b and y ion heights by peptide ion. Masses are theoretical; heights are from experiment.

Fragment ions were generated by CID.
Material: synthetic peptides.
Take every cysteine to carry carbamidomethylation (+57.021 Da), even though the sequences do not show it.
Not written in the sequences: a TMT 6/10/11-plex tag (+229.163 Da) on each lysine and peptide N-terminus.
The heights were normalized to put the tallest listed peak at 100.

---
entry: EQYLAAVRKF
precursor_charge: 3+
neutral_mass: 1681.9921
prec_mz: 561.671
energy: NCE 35
mz: [1004.561, 920.588, 905.493, 849.551, 834.456, 778.514, 763.419, 759.464, 679.445, 662.901, 650.335, 598.871, 580.835, 523.344, 517.340, 487.271, 460.798, 425.279, 389.760, 359.213, 340.226]
ab: [1, 2, 7, 1, 10, 4, 100, 1, 1, 24, 19, 4, 6, 15, 3, 31, 3, 2, 1, 8, 1]
assignment: ["b7", "y6", "b6", "y5", "b5", "y4", "b4", "b9^2", "y3", "y9^2", "b3", "y8^2", "b8^2", "y2", "y7^2", "b2", "y6^2", "y5^2", "y4^2", "b1", "y3^2"]

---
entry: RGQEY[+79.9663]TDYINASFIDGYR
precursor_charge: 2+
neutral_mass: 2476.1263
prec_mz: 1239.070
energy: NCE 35
mz: [1967.910, 1906.790, 1854.826, 1777.747, 1620.726, 1549.689, 1534.717, 1435.646, 1433.670, 1322.562, 1318.643, 1159.498, 1155.579, 1152.015, 1070.483, 1046.438, 1044.471, 1042.495, 1041.972, 984.459, 953.898, 943.424, 928.452, 927.917, 889.377, 857.415, 854.383, 810.866, 775.348, 770.383, 767.862, 718.326, 717.338, 700.394, 659.825, 623.315, 571.351, 510.231, 443.293, 395.204, 386.271]
ab: [5, 2, 2, 8, 6, 8, 3, 10, 5, 6, 73, 100, 13, 6, 2, 3, 9, 18, 5, 4, 3, 3, 9, 3, 2, 8, 4, 3, 3, 8, 2, 3, 1, 14, 2, 2, 5, 2, 1, 36, 5]
assignment: ["b14", "y15", "b13", "y14", "b11", "b10", "y13", "b9", "y12", "b8", "y11", "b7", "y10", "b17^2", "b16^2", "y17^2", "b6", "y9", "b15^2", "b14^2", "y15^2", "b5", "y8", "b13^2", "y14^2", "y7", "b12^2", "b11^2", "b10^2", "y6", "y13^2", "b9^2", "y12^2", "b4", "y11^2", "y5", "b3", "y4", "b2", "y3", "b1"]